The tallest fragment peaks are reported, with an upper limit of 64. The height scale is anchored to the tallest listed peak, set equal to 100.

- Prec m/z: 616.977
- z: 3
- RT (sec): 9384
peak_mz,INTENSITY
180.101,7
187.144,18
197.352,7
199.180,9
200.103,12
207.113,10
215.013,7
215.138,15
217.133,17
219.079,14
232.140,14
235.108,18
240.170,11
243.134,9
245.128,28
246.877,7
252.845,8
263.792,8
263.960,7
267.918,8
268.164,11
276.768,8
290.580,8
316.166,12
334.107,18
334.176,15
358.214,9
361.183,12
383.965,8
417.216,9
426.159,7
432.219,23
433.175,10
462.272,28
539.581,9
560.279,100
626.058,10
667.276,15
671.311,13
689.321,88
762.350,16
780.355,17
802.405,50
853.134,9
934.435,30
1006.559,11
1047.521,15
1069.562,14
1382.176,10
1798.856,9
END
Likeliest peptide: SFVM[Oxidation]ADIPGIIEGAAEGR (confident)
Mods: oxidation on M4 | Elemental formula: C80H129N21O27S | Explained intensity: 68% | Protein's organism: Chlorobaculum tepidum | Neutral mass: 1847.909 Da
Interpreted peaks:
| m/z | ion |
|---|---|
| 560.279 | y6 |
| 689.321 | y7 |
| 802.405 | y8 |
| 934.435 | b9 |
| 432.219 | y4 |
| 235.108 | b2 |
| 334.107 | int(M[Oxidation]AD) |
| 780.355 | b7 |
| 762.350 | b7-H2O |
| 334.176 | b3 |
| 1047.521 | b10 |
| 215.138 | int(IE-CO) |
| 667.276 | b6 |
| 219.079 | int(M[Oxidation]A) |
| 1069.562 | y11 |
| 232.140 | y2 |
| 671.311 | y7-H2O |
| 361.183 | y3 |
| 316.166 | b3-H2O |
| 200.103 | int(GAA) |
| 268.164 | int(IPG) |
| 433.175 | int(VM[Oxidation]AD) |
| 207.113 | a2 |
| 243.134 | int(IE) |
| 417.216 | b4-CH4SO |

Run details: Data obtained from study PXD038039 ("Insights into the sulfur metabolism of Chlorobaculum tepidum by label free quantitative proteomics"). The sample was sourced from Chlorobaculum tepidum TLS. Protease used: trypsin. Peptides were fragmented with HCD.